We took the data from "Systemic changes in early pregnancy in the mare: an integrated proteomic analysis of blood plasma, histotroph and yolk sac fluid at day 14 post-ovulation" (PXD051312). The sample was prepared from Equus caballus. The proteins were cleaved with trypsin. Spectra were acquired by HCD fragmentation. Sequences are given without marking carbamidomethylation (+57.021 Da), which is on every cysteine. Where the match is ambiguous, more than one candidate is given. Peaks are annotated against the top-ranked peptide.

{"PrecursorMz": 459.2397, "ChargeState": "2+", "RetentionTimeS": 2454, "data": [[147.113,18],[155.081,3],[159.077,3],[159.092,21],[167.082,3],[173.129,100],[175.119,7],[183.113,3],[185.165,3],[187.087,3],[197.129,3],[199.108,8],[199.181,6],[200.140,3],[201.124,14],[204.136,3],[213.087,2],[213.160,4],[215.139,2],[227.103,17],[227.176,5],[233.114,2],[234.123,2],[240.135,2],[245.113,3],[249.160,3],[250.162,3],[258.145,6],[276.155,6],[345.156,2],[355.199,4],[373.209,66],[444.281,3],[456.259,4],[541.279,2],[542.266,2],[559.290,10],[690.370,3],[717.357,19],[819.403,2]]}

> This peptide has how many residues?
8 amino acid residues.

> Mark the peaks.
147.113 → y1 +K
276.155 → y2 +E
373.209 → y3 +P
559.290 → y4 +W
717.357 → y6 +SA
201.124 → b2 +SI
258.145 → y2-H2O
355.199 → y3-H2O
541.279 → y4-H2O
542.266 → y4-NH3
183.113 → b2-H2O
173.129 → a2
159.077 → int. SA
199.108 → int. PE-CO
227.103 → int. PE
345.156 → int. SAW
159.092 → immonium W

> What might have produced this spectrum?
{"SISAWPEK": "99%"}

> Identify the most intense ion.
m/z: 173.129 | Ion: a2 | Description: the first 2 residues (SI), charge 1+, minus CO

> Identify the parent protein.
Cytosolic non-specific dipeptidase (CNDP2, F7B5P1), residues 30 to 37 (other genes whose proteins hold it: 1).

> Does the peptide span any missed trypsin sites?
No missed sites.